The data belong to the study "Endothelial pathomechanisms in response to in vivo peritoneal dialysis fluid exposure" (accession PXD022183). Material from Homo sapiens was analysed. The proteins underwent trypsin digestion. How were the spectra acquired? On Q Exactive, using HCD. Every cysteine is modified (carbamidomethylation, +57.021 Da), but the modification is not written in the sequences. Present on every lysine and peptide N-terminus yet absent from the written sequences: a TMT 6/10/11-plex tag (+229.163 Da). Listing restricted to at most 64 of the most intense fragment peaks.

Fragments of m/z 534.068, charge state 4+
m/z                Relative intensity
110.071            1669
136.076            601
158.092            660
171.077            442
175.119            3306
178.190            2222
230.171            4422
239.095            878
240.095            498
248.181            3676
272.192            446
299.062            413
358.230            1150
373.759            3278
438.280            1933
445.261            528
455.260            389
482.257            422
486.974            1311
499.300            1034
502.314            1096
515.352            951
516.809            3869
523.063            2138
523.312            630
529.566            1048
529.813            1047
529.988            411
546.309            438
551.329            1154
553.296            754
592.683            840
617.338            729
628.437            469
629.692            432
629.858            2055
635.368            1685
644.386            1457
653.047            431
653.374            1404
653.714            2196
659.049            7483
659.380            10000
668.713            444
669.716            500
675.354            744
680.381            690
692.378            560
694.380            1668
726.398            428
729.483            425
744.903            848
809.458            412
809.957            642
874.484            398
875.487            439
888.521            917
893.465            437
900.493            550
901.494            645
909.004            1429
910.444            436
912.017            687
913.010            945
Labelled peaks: tag ion 230.171 | b5^2+ 516.809 | y1 175.119 | y4^2+ 373.759 | b11^3+ 653.714 | b7^2+ 629.858 | y5^2+ 438.280 | b8^2+ 694.380 | y8^3+ 486.974 | y7^2+ 551.329 | b1 358.230 | precursor-H2O^4+ 529.566 | precursor-NH3^4+ 529.813 | y2-NH3 515.352 | y11^2+ 888.521 | b9^2+ 744.903 | y11^3+ 592.683 | b4 675.354 | y1-NH3 158.092 | b2 445.261 | y3-NH3 628.437 | b3 546.309 | y4-NH3 729.483 | y9^3+ 529.988
First choice: QSTEKPEETLKR
How sure: 99%
Molecular formula: C84[13C]12H164N21[15N]3O29 | Explained intensity: 41% | Backbone bonds with an ion: 9 of 11 | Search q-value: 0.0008 | From protein: A-kinase anchor protein 12 (AKAP12, Q02952) | Order taken from the database: P6-E7, L10-K11